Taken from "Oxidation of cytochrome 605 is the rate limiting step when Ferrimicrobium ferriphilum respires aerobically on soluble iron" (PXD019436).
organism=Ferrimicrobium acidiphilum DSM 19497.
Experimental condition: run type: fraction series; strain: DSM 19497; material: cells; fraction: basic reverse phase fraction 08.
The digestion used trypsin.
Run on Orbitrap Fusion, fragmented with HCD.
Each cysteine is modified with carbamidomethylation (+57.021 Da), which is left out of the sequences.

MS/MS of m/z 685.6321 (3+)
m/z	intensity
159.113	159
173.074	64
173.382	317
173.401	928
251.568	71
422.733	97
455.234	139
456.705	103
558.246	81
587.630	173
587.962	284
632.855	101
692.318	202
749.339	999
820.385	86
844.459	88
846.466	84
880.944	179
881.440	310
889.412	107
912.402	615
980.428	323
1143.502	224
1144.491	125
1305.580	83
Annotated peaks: y6 (692.318), y7 (749.339), y8 (912.402), y8²⁺ (456.705), b9 (980.428), b10 (1143.502)
Matches:
1. SIGPHDVNCYYGGCATQR [90%]
Formula: C85H127N27O29S2; Error: +0.5 ppm; Bonds covered: 4 of 17; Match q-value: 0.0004; Protein: WD40-like Beta Propeller Repeat protein (FEAC_03170, A0A0D8FXK3); Residues: 251-268; Taxon: Ferrimicrobium acidiphilum; Measured neutral mass: 2053.874 Da; Termini: one end was not made by the enzyme; Order not shown by the fragments: S1-C9, G13-R18